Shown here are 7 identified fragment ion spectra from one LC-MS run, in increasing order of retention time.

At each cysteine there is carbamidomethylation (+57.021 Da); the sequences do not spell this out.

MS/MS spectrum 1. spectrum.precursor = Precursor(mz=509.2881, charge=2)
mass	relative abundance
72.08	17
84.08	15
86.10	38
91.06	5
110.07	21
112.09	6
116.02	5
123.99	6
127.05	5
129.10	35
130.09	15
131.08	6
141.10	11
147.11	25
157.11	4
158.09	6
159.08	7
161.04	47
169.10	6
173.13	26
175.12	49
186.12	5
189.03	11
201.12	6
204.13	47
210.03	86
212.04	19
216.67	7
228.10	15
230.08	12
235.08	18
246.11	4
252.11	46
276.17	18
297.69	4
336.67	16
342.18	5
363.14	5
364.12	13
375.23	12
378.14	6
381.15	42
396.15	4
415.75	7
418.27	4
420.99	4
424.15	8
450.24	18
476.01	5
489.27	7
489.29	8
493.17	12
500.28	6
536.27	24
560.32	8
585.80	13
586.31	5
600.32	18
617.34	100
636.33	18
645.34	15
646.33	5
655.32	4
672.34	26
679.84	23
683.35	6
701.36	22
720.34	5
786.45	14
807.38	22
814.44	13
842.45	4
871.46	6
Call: RGGTVETLGK, 0.90
Intensity explained: 25%; Bond coverage: 4 of 9
Fragment assignments: 72.08 (imm V); 84.08 (imm K-NH3); 86.10 (imm L/I); 112.09 (imm R-NH3); 129.10 (y1-H2O); 130.09 (y1-NH3); 147.11 (y1); 186.12 (y2-H2O); 204.13 (y2); 342.18 (b7-H2O++); 418.27 (y4); 500.28 (precursor-H2O++); 600.32 (b6); 683.35 (b7-H2O); 701.36 (b7); 786.45 (a8); 814.44 (b8); 871.46 (b9)

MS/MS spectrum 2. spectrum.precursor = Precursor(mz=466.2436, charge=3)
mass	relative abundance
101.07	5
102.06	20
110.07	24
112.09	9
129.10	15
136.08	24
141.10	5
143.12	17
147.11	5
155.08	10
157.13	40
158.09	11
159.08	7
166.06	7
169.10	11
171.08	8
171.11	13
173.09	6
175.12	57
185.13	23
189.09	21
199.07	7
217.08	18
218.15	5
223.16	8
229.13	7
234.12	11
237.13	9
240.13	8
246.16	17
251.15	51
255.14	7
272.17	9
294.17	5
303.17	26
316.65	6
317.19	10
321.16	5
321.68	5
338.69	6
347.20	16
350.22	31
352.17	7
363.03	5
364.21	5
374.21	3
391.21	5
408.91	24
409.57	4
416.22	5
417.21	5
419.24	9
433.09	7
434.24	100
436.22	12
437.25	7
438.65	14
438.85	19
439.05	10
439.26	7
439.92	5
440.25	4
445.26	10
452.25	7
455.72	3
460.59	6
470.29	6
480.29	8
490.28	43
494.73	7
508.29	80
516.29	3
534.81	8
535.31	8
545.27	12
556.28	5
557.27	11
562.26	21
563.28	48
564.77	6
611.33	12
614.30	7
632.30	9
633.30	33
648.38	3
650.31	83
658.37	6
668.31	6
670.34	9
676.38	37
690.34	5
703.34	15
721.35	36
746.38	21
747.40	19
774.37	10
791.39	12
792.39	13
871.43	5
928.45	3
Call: LHVSAPAASESTAR, 0.99
Intensity explained: 63%; Bond coverage: 12 of 13
Fragment assignments: 102.06 (imm E); 110.07 (imm H); 112.09 (imm R-NH3); 141.10 (internal AP-CO); 155.08 (internal TA-H2O); 158.09 (y1-NH3); 159.08 (internal SA); 169.10 (internal AP); 171.08 (internal ST-H2O); 173.09 (internal TA); 175.12 (y1); 189.09 (internal ST); 199.07 (internal SE-H2O); 217.08 (internal SE); 223.16 (a2); 229.13 (y2-NH3); 237.13 (internal HV); 240.13 (internal APA); 246.16 (y2); 251.15 (b2); 294.17 (b6-H2O++); 303.17 (b6++); 316.65 (y6-H2O++); 338.69 (b7++); 347.20 (y3); 350.22 (b3); 374.21 (b8++); 416.22 (y4-H2O); 417.21 (y4-NH3); 419.24 (b4-H2O); 434.24 (y4); 436.22 (y9-H2O++); 437.25 (b4); 480.29 (a5); 490.28 (b5-H2O); 508.29 (b5); 545.27 (y5-H2O); 563.28 (y5); 632.30 (y6-H2O); 650.31 (y6); 658.37 (b7-H2O); 676.38 (b7); 703.34 (y7-H2O); 721.35 (y7); 774.37 (y8-H2O); 792.39 (y8); 871.43 (y9-H2O)

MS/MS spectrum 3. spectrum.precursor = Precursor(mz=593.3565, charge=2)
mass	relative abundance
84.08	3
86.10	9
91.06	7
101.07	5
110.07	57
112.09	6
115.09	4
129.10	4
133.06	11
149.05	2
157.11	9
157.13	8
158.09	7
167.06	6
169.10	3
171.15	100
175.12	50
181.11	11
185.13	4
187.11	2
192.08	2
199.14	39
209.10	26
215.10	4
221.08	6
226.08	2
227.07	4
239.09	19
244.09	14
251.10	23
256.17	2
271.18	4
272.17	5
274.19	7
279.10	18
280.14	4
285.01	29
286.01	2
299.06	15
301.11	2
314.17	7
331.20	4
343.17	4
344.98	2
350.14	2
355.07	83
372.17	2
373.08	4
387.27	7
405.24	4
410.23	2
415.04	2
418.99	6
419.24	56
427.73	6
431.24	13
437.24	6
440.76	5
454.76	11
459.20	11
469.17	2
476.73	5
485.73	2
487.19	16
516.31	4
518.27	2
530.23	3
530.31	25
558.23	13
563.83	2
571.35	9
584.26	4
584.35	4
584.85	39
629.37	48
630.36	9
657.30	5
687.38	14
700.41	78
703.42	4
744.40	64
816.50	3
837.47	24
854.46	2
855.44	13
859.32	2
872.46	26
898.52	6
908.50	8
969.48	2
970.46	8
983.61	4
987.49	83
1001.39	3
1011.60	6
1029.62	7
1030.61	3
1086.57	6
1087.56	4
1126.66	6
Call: RAAALATATALR, 0.90
Intensity explained: 13%; Bond coverage: 5 of 11
Fragment assignments: 86.10 (imm L/I); 112.09 (imm R-NH3); 157.11 (y1-H2O); 158.09 (y1-NH3); 175.12 (y1); 271.18 (y2-NH3); 405.24 (b9-H2O++); 440.76 (b10-H2O++); 584.35 (precursor-H2O++); 584.85 (precursor-NH3++); 703.42 (y7); 816.50 (y8); 898.52 (b10); 983.61 (a11); 1011.60 (b11); 1029.62 (y11)
Likely co-fragmented peptide: DYAHAVVANAR (2+, m/z 593.80): 279.10 (b2); 350.14 (b3); 431.24 (y4); 487.19 (b4); 530.31 (y5); 558.23 (b5); 629.37 (y6); 657.30 (b6); 700.41 (y7); 837.47 (y8)

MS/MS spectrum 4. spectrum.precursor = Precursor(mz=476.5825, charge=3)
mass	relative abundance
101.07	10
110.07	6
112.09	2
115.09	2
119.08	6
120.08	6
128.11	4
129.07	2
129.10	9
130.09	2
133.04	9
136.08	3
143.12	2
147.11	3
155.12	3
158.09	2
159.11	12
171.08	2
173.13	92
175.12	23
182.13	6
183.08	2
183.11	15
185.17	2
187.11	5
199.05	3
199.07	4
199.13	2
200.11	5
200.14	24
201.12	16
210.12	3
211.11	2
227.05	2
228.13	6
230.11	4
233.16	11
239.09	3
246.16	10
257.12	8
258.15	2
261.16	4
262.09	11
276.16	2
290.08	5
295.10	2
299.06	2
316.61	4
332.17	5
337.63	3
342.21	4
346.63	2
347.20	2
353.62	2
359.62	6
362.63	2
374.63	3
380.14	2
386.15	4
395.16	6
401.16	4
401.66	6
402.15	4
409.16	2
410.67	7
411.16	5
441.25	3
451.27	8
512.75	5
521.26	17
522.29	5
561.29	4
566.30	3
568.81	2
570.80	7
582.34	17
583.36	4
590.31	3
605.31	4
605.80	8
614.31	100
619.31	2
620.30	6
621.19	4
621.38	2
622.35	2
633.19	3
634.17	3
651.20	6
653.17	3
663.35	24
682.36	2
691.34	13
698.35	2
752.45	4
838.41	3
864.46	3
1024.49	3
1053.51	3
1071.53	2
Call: TVSVCGWVAHRR, 0.90
Intensity explained: 47%; Bond coverage: 5 of 11
Fragment assignments: 110.07 (imm H); 112.09 (imm R-NH3); 133.04 (imm C(cam)); 158.09 (y1-NH3); 159.11 (internal VS-CO); 173.13 (a2); 175.12 (y1); 183.11 (b2-H2O); 187.11 (internal VS); 201.12 (b2); 441.25 (y7++); 512.75 (y8-NH3++); 521.26 (y8++); 522.29 (y4-NH3); 570.80 (y9++); 605.31 (y10-H2O++); 605.80 (y10-NH3++); 614.31 (y10++); 864.46 (y7-NH3); 1024.49 (y8-NH3)

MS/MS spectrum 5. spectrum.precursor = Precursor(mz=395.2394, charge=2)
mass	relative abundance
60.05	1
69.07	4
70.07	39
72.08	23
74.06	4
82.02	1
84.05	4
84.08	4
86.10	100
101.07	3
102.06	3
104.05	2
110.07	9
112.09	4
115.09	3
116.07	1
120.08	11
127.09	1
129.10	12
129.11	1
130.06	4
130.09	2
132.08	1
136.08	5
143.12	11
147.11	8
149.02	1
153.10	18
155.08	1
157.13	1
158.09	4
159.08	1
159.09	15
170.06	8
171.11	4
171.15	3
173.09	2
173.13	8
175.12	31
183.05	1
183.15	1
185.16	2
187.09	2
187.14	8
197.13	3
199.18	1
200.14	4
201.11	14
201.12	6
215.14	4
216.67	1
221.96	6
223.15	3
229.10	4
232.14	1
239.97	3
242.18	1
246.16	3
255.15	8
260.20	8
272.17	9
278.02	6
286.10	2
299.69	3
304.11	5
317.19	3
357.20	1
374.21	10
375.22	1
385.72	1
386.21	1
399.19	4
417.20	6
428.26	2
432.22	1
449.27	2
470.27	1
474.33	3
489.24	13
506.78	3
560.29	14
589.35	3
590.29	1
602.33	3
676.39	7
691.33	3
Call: ISDTIIK, 0.99
Intensity explained: 33%; Bond coverage: 6 of 6
Fragment assignments: 60.05 (imm S); 74.06 (imm T); 84.08 (imm K-NH3); 86.10 (imm L/I); 129.10 (y1-H2O); 130.09 (y1-NH3); 147.11 (y1); 173.13 (a2); 201.12 (b2); 242.18 (y2-H2O); 260.20 (y2); 304.11 (internal SDT); 399.19 (b4-H2O); 417.20 (b4); 474.33 (y4); 589.35 (y5); 676.39 (y6)

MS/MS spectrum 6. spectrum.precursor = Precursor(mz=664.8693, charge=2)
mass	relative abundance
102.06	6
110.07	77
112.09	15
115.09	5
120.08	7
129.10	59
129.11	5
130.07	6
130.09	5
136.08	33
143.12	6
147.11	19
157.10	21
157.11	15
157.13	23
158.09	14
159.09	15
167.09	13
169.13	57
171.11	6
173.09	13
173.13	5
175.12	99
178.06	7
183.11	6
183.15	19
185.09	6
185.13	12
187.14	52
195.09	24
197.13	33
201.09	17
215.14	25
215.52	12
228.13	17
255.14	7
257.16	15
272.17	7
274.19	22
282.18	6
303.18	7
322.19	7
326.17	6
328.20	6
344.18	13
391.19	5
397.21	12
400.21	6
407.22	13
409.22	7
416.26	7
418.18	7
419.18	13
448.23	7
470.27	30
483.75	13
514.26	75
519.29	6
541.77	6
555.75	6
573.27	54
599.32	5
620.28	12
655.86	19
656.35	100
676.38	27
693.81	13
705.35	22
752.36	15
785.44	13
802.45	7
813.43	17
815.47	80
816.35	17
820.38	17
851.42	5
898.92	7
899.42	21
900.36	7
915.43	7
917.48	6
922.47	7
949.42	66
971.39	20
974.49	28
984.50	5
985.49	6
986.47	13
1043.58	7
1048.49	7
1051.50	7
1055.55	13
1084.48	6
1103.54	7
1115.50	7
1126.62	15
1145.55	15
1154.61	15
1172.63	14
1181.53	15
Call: RELDGAALSAAVR, 0.99
Intensity explained: 31%; Bond coverage: 7 of 12
Fragment assignments: 102.06 (imm E); 112.09 (imm R-NH3); 129.11 (a1); 157.11 (y1-H2O); 158.09 (y1-NH3); 175.12 (y1); 257.16 (y2-NH3); 274.19 (y2); 328.20 (y3-NH3); 416.26 (y4); 448.23 (b9-H2O++); 483.75 (b10-H2O++); 514.26 (b4); 655.86 (precursor-H2O++); 656.35 (precursor-NH3++); 815.47 (y9); 984.50 (b10); 1043.58 (y11); 1055.55 (b11); 1126.62 (a12); 1154.61 (b12); 1172.63 (y12)
Likely co-fragmented peptide: ALPVEDGESAVSR (2+, m/z 665.34): 185.13 (b2); 282.18 (b3); 519.29 (y5); 705.35 (y7); 820.38 (y8); 949.42 (y9); 1048.49 (y10); 1145.55 (y11)

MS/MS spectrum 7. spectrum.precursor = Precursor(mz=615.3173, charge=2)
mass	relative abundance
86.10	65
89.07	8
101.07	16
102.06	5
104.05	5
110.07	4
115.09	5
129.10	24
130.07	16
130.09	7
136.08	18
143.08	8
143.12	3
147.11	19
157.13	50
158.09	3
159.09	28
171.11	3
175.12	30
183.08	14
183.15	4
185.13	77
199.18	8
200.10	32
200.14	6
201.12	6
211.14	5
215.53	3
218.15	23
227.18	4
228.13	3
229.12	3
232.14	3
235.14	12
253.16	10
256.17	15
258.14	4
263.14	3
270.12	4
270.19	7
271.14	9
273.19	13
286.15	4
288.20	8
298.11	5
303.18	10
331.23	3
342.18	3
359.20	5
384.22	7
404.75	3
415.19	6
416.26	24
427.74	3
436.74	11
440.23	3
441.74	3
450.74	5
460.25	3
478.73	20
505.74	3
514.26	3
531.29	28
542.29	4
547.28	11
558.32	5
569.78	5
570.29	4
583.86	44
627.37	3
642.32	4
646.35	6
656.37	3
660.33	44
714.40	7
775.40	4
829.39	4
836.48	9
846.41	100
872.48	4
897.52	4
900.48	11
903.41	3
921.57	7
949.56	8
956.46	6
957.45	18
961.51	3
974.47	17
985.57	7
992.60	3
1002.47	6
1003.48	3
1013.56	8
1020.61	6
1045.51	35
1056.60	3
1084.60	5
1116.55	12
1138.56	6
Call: LAAQWEDIQR, 0.99
Intensity explained: 59%; Bond coverage: 9 of 9
Fragment assignments: 86.10 (imm L/I); 101.07 (imm Q); 102.06 (imm E); 115.09 (internal AA-CO); 143.08 (internal AA); 157.13 (a2); 158.09 (y1-NH3); 159.09 (imm W); 175.12 (y1); 185.13 (b2); 200.10 (internal AQ); 201.12 (internal DI-CO); 229.12 (internal DI); 256.17 (b3); 271.14 (internal AAQ); 286.15 (y2-NH3); 303.18 (y2); 384.22 (b4); 415.19 (y6-NH3++); 416.26 (y3); 478.73 (y7-H2O++); 514.26 (y4-NH3); 531.29 (y4); 642.32 (y5-H2O); 660.33 (y5); 829.39 (y6-NH3); 846.41 (y6); 956.46 (y7-H2O); 957.45 (y7-NH3); 974.47 (y7); 1045.51 (y8); 1116.55 (y9)
Likely co-fragmented peptide: LRPLM(ox)SWIAK (2+, m/z 615.86): 147.11 (y1); 218.15 (y2); 270.19 (b2); 331.23 (y3); 627.37 (b5); 714.40 (b6); 900.48 (b7); 961.51 (y8); 1013.56 (b8); 1084.60 (b9)

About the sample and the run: The sample comes from Frankia alni ACN14a. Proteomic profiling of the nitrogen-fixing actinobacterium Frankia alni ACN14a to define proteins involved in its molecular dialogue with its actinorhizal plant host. Sample conditions: strain: ACN14a. Cleaved with trypsin. The mass spectrometer was Q Exactive.